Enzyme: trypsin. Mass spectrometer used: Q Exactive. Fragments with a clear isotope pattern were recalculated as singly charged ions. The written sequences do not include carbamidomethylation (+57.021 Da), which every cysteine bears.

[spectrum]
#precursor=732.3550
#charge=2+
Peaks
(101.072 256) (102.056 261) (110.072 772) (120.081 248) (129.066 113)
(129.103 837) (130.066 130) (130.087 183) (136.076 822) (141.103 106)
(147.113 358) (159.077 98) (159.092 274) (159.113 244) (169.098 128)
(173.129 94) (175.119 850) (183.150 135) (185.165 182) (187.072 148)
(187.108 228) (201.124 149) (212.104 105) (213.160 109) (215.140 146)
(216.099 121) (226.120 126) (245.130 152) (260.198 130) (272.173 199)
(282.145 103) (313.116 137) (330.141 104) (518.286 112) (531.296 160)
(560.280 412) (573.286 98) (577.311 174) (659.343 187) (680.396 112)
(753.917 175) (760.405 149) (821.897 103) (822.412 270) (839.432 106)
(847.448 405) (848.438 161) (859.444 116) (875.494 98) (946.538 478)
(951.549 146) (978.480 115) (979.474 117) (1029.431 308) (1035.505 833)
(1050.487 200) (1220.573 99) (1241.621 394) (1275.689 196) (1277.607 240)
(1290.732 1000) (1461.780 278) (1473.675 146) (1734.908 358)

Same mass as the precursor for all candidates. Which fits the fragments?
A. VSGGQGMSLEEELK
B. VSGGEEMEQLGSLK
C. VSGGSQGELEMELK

A, that is, VSGGQGMSLEEELK. b and y ions matched: 10 for A, 5 for B and 5 for C.

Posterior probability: 0.99
Fragment assignments:
  101.07 immonium Q
  102.06 immonium E
  129.10 y(1)-H2O
  130.09 y(1)-NH3
  147.11 y(1)
  159.11 a(2)
  169.10 b(2)-H2O
  187.11 b(2)
  226.12 b(3)-H2O
  260.20 y(2)
  330.14 internal-SGGQ
  518.29 y(4)
  573.29 y(10)-H2O^2
  760.41 y(6)
  847.45 y(7)
  978.48 y(8)
  1035.51 y(9)
  1220.57 y(11)
  1277.61 y(12)